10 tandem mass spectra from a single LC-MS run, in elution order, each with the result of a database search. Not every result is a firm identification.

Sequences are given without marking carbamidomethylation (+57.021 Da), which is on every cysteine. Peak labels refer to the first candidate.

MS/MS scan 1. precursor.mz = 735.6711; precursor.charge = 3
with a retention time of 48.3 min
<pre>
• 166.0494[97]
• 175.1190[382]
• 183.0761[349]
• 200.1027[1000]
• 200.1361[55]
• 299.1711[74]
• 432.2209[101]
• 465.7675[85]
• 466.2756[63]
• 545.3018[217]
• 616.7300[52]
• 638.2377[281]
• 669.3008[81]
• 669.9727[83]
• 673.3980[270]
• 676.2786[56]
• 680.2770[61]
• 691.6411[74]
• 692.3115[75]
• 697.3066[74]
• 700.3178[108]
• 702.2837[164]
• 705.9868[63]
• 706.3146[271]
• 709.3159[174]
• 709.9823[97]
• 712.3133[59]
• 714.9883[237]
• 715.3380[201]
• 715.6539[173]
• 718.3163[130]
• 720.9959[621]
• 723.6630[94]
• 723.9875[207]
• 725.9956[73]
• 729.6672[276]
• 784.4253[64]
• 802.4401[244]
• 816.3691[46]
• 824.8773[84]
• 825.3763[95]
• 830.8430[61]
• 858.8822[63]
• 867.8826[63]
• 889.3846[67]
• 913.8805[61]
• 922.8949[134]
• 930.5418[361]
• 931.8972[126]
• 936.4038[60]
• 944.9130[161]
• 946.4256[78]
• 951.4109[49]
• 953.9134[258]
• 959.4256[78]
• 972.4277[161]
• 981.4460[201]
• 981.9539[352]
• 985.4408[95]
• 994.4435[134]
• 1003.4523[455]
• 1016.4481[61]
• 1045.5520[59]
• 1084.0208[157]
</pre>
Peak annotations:
- 175.1190: y1 +R
- 432.2209: y3 +QE
- 545.3018: y4 +L
- 673.3980: y5 +K
- 802.4401: y6 +E
- 930.5418: y7 +K
- 465.7675: y7++
- 1045.5520: y8 +D
- 824.8773: y13++
- 889.3846: y14++ +E
- 953.9134: y15++ +E
- 1003.4523: y16++ +V
- 669.3008: y16+++
- 200.1027: b2 +AQ
- 299.1711: b3 +V
- 702.2837: b12++
- 830.8430: b14++ +EK
- 951.4109: b16++ +LQ
- 784.4253: y6-H2O
- 816.3691: y13-NH3++
- 944.9130: y15-H2O++
- 994.4435: y16-H2O++
- 183.0761: b2-NH3
- 729.6672: parent-H2O+++
- 825.3763: y13++ M+1
Interpretation: AQVEETTSEFDKEKLQER with a calcium ion in place of two protons (+37.947 Da) (unlocalised), 90%

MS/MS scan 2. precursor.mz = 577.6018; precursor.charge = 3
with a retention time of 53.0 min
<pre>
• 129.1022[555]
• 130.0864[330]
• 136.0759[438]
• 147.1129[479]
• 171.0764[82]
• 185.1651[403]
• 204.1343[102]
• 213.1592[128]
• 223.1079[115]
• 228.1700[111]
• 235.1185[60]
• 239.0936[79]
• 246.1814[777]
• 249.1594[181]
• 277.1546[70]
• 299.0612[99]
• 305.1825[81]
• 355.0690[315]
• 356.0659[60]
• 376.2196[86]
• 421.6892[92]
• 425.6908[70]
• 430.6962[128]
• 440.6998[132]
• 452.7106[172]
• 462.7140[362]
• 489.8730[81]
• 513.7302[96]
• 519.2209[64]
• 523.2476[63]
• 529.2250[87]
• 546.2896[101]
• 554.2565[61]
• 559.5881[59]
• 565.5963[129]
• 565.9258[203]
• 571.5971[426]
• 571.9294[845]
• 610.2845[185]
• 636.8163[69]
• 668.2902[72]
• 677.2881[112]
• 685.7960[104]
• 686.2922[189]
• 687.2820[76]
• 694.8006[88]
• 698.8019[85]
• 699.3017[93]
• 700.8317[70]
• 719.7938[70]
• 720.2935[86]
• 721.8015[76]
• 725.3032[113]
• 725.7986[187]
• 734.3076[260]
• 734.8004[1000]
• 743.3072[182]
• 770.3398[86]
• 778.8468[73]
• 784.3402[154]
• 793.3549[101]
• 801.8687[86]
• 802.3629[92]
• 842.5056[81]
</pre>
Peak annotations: nothing assigned
Interpretation: not identified

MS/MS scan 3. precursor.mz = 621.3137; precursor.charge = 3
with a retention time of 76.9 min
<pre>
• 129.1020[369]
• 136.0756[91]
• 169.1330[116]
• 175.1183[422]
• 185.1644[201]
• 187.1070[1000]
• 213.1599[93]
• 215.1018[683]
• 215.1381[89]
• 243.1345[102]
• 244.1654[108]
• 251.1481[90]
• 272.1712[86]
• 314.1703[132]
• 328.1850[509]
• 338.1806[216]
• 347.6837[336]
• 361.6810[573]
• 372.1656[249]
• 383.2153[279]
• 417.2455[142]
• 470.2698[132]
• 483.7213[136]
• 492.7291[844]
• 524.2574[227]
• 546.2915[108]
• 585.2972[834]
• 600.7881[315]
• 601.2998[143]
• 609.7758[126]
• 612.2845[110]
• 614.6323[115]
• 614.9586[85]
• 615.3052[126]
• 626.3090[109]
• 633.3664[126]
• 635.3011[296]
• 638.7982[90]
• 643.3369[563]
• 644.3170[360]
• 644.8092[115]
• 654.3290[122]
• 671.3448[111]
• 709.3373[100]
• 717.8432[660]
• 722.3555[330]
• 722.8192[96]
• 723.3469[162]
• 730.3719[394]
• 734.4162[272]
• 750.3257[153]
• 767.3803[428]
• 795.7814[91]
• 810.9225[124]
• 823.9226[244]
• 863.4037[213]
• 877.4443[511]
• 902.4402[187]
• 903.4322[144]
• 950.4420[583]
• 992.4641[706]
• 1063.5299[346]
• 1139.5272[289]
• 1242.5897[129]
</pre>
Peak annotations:
- 175.1183: y1 +R
- 383.2153: y3 +AH
- 635.3011: y5 +HD
- 750.3257: y6 +D
- 863.4037: y7 +I
- 950.4420: y8 +S
- 1063.5299: y9 +L
- 600.7881: y10++ +H
- 644.3170: y11++ +S
- 717.8432: y12++ +F
- 767.3803: y13++ +V
- 823.9226: y14++ +L
- 215.1018: b2 +DV
- 328.1850: b3 +L
- 709.3373: y12-NH3++
- 643.3369: b6-H2O
- 187.1070: a2
- 615.3052: parent-NH3+++
- 185.1644: int. VL-CO
- 213.1599: int. VL
- 251.1481: int. HL
- 338.1806: int. SHL
- 372.1656: int. FSH
Interpretation: DVLVFSHLSIDHDAHR selected as M+1, 90%

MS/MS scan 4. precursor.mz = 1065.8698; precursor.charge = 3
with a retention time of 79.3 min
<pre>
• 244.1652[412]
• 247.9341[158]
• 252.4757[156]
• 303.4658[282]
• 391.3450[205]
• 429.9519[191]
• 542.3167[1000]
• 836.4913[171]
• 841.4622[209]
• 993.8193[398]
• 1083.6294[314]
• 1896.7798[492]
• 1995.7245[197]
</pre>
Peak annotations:
- 244.1652: y2 +PK
- 1083.6294: y9
- 542.3167: y9++
- 993.8193: y25+++
Interpretation: TLPPQHQNQQPGFEYVMDPRPVFDKPK selected as M+2, 55%

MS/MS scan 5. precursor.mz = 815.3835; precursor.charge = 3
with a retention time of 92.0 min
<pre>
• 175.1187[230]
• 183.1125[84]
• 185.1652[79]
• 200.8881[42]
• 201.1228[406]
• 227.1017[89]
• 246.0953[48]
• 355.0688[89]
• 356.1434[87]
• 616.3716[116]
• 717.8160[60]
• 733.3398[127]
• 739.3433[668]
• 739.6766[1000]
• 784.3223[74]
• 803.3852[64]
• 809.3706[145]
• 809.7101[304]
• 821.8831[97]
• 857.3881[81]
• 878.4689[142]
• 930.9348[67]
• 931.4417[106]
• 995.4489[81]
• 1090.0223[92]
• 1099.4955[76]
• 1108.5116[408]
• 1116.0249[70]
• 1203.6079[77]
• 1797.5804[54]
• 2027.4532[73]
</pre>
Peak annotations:
- 175.1187: y1 +R
- 616.3716: y5
- 878.4689: y7 +FD
- 821.8831: y14++
- 930.9348: y16++ +FA
- 995.4489: y17++ +E
- 1108.5116: y19++ +PE
- 739.3433: y19+++
- 857.3881: b15++
- 1099.4955: y19-H2O++
- 717.8160: b13-NH3++
- 201.1228: a2
- 809.3706: parent-H2O+++
- 809.7101: parent-NH3+++
- 227.1017: int. PE
- 356.1434: int. PEE
- 739.6766: y19+++ M+1
- 931.4417: y16++ M+1
Interpretation: EVPEEFAPGISKEDFDEIAKR and a potassium ion in place of a proton (+37.956 Da), position not fixed by the fragments, 40%

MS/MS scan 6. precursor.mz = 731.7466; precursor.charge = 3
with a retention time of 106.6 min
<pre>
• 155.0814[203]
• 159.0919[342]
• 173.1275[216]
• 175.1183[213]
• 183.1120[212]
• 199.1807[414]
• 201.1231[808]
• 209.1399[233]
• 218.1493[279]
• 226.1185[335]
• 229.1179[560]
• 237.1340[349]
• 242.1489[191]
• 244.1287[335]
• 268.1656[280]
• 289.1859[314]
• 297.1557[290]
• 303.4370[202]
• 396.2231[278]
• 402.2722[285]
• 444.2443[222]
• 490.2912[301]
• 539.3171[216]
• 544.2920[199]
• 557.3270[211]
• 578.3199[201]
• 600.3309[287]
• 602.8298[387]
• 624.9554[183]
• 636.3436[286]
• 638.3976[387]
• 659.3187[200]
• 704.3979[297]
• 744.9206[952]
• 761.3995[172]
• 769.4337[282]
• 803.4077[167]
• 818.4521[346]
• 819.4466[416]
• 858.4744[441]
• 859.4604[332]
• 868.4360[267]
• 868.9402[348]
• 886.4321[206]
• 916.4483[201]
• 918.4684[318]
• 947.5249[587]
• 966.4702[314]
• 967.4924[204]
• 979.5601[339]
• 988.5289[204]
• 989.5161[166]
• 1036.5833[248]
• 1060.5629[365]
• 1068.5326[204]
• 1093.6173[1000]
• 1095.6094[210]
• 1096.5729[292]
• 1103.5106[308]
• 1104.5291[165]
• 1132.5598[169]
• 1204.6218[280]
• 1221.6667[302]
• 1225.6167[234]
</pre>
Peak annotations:
- 218.1493: y2 +AK
- 289.1859: y3 +A
- 402.2722: y4 +I
- 638.3976: y6 +HV
- 769.4337: y7 +M
- 490.2912: y9++ +PL
- 1036.5833: y10 +G
- 1093.6173: y11 +G
- 1221.6667: y12 +Q
- 744.9206: y15++ +PGI
- 818.4521: y16++ +F
- 229.1179: b2 +ID
- 444.2443: b4 +KS
- 557.3270: b5 +I
- 704.3979: b6 +F
- 858.4744: b8 +PG
- 602.8298: y12-NH3++
- 539.3171: b5-H2O
- 201.1231: a2
- 155.0814: int. PG
- 209.1399: int. HV-CO
- 237.1340: int. HV
- 242.1489: int. IQ
- 244.1287: int. DK
- 268.1656: int. PGI
- 396.2231: int. PGIQ
Interpretation: IDKSIFPGIQGGPLMHVIAAK selected as M+1, 99%

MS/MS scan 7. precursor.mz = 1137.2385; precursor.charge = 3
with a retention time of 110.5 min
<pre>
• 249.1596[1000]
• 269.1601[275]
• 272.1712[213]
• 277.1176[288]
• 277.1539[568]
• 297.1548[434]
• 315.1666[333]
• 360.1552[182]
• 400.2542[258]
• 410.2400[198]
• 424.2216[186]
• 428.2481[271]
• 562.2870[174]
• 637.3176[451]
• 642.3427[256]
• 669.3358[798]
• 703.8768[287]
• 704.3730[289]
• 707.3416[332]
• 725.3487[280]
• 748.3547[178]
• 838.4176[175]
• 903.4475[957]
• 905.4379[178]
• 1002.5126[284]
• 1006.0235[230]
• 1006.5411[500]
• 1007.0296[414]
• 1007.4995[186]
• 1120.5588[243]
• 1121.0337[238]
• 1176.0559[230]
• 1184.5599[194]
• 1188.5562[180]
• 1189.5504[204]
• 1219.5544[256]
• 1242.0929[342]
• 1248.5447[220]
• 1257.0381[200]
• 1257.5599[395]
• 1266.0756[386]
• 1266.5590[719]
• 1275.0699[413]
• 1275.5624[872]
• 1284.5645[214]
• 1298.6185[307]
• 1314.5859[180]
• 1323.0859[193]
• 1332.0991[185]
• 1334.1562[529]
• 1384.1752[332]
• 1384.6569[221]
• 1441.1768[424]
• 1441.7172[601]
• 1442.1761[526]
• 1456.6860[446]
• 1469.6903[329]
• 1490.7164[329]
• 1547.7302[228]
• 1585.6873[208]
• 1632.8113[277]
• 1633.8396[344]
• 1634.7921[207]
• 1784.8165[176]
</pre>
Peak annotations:
- 637.3176: y5
- 1219.5544: y10
- 1469.6903: y12 +HI
- 1784.8165: y15 +TVD
- 1120.5588: y20++
- 1184.5599: y21++ +Q
- 1242.0929: y22++ +D
- 1298.6185: y23++ +I
- 1334.1562: y24++ +A
- 1441.1768: y26++ +DV
- 1490.7164: y27++ +V
- 315.1666: b4
- 428.2481: b5 +I
- 642.3427: b7 +VD
- 748.3547: y6-NH3
- 1176.0559: y21-NH3++
- 297.1548: b4-H2O
- 410.2400: b5-H2O
- 400.2542: a5
Interpretation: AGSVIVDVAIDQGGIVETVDHITTHDQPTYEK selected as M+2, 90%

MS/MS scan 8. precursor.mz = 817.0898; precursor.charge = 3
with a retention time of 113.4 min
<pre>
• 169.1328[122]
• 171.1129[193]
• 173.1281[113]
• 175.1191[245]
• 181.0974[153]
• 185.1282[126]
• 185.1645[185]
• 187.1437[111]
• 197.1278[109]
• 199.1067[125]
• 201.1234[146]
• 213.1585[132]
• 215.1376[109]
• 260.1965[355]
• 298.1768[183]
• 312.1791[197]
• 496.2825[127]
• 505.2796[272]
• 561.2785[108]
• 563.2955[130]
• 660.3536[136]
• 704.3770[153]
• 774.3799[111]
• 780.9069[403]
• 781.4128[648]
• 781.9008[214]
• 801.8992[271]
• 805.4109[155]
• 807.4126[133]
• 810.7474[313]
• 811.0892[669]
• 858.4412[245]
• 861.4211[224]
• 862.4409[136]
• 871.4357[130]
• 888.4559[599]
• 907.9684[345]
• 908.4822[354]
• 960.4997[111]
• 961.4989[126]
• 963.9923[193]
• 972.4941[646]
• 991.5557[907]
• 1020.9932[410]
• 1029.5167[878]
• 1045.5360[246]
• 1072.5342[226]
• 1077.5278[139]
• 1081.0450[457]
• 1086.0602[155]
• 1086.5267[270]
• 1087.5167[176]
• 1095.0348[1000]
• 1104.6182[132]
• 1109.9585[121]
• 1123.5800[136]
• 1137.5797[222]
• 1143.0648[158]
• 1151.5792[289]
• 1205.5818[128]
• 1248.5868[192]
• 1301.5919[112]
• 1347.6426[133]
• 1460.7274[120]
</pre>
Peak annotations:
- 260.1965: y2 +IK
- 505.2796: y4 +NM
- 961.4989: y8
- 780.9069: y13++
- 561.2785: b4
- 660.3536: b5 +V
- 888.4559: b7 +ID
- 801.8992: b13++
- 858.4412: b14++ +I
- 907.9684: b15++ +V
- 972.4941: b16++ +E
- 1029.5167: b17++ +N
- 1095.0348: b18++ +M
- 1151.5792: b19++ +I
- 871.4357: b7-NH3
- 1086.5267: b9-H2O
- 1020.9932: b17-NH3++
- 1143.0648: b19-NH3++
- 810.7474: parent-H2O+++
- 811.0892: parent-NH3+++
- 185.1645: int. VI-CO
- 213.1585: int. VI
- 781.4128: y13++ M+1
Interpretation: QRFEVIDSENLRDIVENMIK selected as M+1, 99%

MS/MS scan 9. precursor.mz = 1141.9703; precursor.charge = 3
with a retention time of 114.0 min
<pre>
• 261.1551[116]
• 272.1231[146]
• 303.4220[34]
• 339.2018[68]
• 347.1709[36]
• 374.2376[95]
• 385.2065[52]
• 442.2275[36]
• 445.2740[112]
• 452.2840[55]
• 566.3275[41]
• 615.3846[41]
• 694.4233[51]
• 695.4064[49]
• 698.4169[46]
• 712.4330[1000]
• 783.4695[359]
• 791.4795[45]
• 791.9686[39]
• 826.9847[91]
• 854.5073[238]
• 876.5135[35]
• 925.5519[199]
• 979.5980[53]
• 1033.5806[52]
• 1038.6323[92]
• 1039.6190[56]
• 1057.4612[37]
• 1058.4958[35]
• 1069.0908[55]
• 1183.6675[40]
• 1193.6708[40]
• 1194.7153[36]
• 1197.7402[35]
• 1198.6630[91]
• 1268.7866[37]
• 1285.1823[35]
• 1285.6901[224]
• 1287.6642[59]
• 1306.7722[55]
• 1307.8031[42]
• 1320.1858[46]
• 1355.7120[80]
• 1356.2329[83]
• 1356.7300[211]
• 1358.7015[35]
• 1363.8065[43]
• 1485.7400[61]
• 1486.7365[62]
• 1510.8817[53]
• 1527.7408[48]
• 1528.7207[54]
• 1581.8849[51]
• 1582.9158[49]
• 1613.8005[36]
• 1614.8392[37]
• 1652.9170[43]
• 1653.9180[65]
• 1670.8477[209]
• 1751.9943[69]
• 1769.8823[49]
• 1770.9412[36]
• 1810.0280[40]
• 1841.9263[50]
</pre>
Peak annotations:
- 261.1551: y2 +NK
- 374.2376: y3 +I
- 445.2740: y4 +A
- 615.3846: y6 +GL
- 712.4330: y7 +P
- 783.4695: y8 +A
- 854.5073: y9 +A
- 925.5519: y10 +A
- 1038.6323: y11 +L
- 1198.6630: y12 +C
- 1285.6901: y13 +S
- 1356.7300: y14 +A
- 1613.8005: y16 +QE
- 1670.8477: y17 +G
- 272.1231: b3 +AAE
- 385.2065: b4 +L
- 442.2275: b5 +G
- 698.4169: b7 +KK
- 979.5980: b10 +PLA
- 1363.8065: b14
- 1510.8817: b15 +F
- 791.4795: b16++ +A
- 826.9847: b17++ +A
- 876.5135: b18++ +V
- 1033.5806: b21++ +GQE
- 1069.0908: b22++ +A
- 1355.7120: b28++
- 695.4064: y7-NH3
- 339.2018: int. APGL
- 347.1709: int. GFAA
- 452.2840: int. PGLAI
- 566.3275: int. PGLAIN
Interpretation: AAELGKKPLATILGFAAVGQEASCLAAAPGLAINK selected as M+2, 99%

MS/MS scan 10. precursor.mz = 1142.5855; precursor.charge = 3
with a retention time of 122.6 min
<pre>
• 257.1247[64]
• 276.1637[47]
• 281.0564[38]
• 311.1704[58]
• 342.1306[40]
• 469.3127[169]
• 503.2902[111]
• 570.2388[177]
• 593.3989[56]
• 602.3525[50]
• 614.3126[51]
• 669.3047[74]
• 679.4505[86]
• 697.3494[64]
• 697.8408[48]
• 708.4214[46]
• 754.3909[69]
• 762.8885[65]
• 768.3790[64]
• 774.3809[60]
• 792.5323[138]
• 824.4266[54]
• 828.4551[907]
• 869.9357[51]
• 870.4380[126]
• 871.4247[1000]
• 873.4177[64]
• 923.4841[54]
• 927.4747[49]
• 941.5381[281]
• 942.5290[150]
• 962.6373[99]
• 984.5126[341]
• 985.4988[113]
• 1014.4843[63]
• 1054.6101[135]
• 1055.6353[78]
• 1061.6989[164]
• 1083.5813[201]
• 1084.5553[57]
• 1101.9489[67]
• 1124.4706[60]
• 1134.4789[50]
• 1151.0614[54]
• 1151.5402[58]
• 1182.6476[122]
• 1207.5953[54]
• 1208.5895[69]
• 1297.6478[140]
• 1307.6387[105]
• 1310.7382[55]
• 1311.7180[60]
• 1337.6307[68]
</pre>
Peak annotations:
- 276.1637: y2 +TR
- 503.2902: y4 +QV
- 602.3525: y5 +V
- 828.4551: y7 +PE
- 941.5381: y8 +L
- 1054.6101: y9 +L
- 1310.7382: y11 +QQ
- 1208.5895: b13
- 1337.6307: b14 +E
- 1207.5953: y21-NH3++
Interpretation: LGVTSGSATAFSEELGTEEFVQQLLPEVQVTR selected as M+3, 90%

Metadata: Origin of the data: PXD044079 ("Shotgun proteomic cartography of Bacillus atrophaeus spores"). Organism of origin: Bacillus atrophaeus ATCC 9372. The sample: strain: ATCC 9372; material: spores; extract: SDS-PAGE single band, trypsin digest. Peptides were generated by digestion with trypsin. Instrument: Q Exactive HF.